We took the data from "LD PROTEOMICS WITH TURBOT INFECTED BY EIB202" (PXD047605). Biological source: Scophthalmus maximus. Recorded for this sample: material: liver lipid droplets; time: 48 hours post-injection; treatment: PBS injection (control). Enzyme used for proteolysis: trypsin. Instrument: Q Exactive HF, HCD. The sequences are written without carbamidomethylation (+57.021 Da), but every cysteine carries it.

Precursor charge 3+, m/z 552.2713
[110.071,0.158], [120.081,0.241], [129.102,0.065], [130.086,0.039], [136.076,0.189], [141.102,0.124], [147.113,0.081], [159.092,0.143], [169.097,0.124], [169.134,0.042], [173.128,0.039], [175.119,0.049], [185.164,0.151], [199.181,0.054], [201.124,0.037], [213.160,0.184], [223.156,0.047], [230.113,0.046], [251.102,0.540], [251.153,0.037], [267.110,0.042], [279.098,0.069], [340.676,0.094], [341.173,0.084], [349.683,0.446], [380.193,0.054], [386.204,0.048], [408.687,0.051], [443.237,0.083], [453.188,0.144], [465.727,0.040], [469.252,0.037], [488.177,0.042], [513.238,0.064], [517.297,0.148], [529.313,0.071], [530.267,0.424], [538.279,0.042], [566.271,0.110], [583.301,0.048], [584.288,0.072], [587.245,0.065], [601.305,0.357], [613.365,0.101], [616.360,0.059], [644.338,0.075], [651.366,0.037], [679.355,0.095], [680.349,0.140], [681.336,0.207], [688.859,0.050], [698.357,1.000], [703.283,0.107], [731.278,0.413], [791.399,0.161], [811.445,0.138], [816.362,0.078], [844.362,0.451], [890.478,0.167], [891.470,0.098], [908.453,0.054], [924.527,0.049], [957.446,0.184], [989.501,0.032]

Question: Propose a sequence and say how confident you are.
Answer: DYWEHILPASGRPN (prob. 99%)

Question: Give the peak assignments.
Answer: 230.113 is y2 +PN; 443.237 is y4 +GR; 530.267 is y5 +S; 601.305 is y6 +A; 698.357 is y7 +P; 349.683 is y7²⁺; 811.445 is y8 +L; 924.527 is y9 +I; 688.859 is y12²⁺ +WEH; 279.098 is b2 +DY; 731.278 is b5 +WEH; 844.362 is b6 +I; 957.446 is b7 +L; 513.238 is y5-NH3; 583.301 is y6-H2O; 680.349 is y7-H2O; 681.336 is y7-NH3; 340.676 is y7-H2O²⁺; 341.173 is y7-NH3²⁺; 251.102 is a2; 703.283 is a5; 816.362 is a6; 141.102 is int(PA-CO); 169.097 is int(PA); 267.110 is int(EH); 380.193 is int(EHI); 453.188 is int(WEH); 469.252 is int(PASGR); 566.271 is int(WEHI); 110.071 is imm H; 136.076 is imm Y; 159.092 is imm W

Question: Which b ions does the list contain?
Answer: b2, b5, b6 and b7.

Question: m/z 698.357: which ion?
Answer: m/z 698.357 is assigned as y7, that is, the last 7 residues (PASGRPN), charge 1+.